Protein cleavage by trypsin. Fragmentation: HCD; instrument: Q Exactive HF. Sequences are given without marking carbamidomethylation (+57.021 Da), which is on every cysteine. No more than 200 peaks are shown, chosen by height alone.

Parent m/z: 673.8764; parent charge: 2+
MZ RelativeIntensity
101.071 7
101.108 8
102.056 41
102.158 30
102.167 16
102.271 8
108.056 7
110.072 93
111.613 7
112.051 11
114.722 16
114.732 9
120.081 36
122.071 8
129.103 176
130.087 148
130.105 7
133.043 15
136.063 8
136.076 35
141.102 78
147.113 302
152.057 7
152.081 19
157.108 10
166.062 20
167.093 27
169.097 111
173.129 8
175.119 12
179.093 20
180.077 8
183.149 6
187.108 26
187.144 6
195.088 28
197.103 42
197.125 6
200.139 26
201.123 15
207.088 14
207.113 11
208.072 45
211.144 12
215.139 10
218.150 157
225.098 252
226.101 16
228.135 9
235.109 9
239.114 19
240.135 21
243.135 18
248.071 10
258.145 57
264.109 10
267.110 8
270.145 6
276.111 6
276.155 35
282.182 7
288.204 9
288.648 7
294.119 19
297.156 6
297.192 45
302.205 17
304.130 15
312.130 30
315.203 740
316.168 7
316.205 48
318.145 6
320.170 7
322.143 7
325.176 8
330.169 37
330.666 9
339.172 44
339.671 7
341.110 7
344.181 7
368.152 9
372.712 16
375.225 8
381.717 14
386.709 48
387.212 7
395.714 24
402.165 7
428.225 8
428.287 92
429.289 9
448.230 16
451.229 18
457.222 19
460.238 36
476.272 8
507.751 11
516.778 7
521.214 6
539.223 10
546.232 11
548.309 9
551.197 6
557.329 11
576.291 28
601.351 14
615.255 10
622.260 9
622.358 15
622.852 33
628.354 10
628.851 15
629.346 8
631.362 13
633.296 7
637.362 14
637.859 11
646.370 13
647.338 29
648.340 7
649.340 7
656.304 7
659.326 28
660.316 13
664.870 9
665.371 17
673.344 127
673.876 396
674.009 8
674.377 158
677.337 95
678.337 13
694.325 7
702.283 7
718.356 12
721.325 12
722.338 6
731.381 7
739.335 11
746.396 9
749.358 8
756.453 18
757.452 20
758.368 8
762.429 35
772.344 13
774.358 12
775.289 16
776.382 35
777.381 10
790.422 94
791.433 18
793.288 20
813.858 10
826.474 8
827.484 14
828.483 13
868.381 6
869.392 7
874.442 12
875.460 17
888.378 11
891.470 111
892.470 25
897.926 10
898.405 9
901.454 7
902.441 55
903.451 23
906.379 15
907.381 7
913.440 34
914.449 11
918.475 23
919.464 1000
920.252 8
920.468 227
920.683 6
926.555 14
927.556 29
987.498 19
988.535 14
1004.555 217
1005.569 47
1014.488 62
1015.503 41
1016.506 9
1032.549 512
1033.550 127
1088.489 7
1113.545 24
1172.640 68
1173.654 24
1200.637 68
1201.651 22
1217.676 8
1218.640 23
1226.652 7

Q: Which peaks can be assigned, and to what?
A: 101.071 = imm(Q) | 101.108 = imm(K) | 102.056 = imm(E) | 129.103 = y1-18 | 130.087 = y1-17 | 130.105 = y1-18+i | 136.076 = imm(Y) | 141.102 = internal PA-28 | 147.113 = y1 | 169.097 = internal PA | 183.149 = internal IP-28 | 187.144 = internal TI-28 | 200.139 = y2-18 | 201.123 = y2-17 | 211.144 = internal IP | 215.139 = internal TI | 218.150 = y2 | 243.135 = internal IE | 282.182 = internal IPA | 297.192 = y3-18 | 315.203 = y3 | 316.205 = y3+i | 320.170 = b2 | 330.169 = b5-18^2 | 339.172 = b5^2 | 339.671 = b5^2+i | 344.181 = internal TIE | 386.709 = b6-18^2 | 387.212 = b6-18^2+i | 395.714 = b6^2 | 428.287 = y4 | 429.289 = y4+i | 448.230 = b3 | 451.229 = b7-18^2 | 460.238 = b7^2 | 516.778 = b8^2 | 557.329 = y5 | 576.291 = b4 | 649.340 = a5 | 659.326 = b5-18 | 660.316 = b5-17 | 664.870 = precursor-18^2 | 673.876 = precursor^2 | 674.377 = precursor^2+i | 677.337 = b5 | 678.337 = b5+i | 762.429 = a6 | 790.422 = b6 | 791.433 = b6+i | 891.470 = a7 | 892.470 = a7+i | 901.454 = b7-18 | 902.441 = b7-17 | 903.451 = b7-17+i | 919.464 = b7 | 920.468 = b7+i | 1004.555 = a8 | 1032.549 = b8 | 1033.550 = b8+i | 1172.640 = y10-18 | 1200.637 = b10

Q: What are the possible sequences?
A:
#1 RYQQTIEIPAK (0.99)

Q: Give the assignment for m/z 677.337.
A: m/z 677.337 is b5: the first 5 residues (RYQQT), charge 1+.

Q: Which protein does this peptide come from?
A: Complement C3 (C3, A0A452SFT3, Ursus americanus), residues 901 to 911 (not unique: other genes encoding it, 1).

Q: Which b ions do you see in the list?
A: b2, b3, b4, b5, b6, b7, b8 and b10.